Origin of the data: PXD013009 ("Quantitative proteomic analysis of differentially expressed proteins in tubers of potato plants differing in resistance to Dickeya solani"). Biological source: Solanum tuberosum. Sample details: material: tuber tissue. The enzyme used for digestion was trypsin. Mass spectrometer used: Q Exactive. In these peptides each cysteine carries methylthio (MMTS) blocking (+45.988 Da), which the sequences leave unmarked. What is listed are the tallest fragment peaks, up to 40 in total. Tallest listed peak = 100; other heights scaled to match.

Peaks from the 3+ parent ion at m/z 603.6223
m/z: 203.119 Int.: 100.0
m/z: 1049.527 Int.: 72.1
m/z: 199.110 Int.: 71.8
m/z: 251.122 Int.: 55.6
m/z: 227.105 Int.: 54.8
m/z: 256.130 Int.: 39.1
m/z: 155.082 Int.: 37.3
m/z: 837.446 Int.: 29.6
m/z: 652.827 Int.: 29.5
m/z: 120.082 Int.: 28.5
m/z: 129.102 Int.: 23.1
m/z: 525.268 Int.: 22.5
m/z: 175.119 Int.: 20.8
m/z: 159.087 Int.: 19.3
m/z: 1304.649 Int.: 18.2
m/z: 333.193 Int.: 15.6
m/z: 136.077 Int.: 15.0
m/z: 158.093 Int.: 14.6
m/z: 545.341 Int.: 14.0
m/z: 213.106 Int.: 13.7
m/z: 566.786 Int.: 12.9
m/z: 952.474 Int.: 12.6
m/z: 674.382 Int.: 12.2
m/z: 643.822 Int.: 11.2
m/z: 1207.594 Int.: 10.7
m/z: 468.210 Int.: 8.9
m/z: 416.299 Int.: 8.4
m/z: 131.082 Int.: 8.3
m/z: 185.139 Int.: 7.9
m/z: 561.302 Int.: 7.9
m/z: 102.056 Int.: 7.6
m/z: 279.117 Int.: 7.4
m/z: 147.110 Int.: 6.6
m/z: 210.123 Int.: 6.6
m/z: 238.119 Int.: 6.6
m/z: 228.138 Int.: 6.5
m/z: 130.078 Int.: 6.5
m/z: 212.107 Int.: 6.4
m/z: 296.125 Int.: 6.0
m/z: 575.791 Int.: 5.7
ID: FMPEPGTPDYEELKR (99%)
Molecular formula: C81H121N19O26S | Monoisotopic mass: 1807.8451 Da | Share of listed intensity explained: 64% | Residues the ladder does not order: F1-M2, P3-E4, L13-K14
Matched peaks: immonium E at 102.056, immonium F at 120.082, immonium Y at 136.077, internal-PG at 155.082, y1-NH3 at 158.093, y1 at 175.119, internal-PE at 227.105, internal-PGT-H2O at 238.119, a2 at 251.122, internal-PGT at 256.130, b2 at 279.117, y3 at 416.299, internal-PGTPD at 468.210, y8(2+) at 525.268, y4 at 545.341, y9-H2O(2+) at 566.786, y9(2+) at 575.791, y11-H2O(2+) at 643.822, y11(2+) at 652.827, y5 at 674.382, y6 at 837.446, y7 at 952.474, y8 at 1049.527, y10 at 1207.594, y11 at 1304.649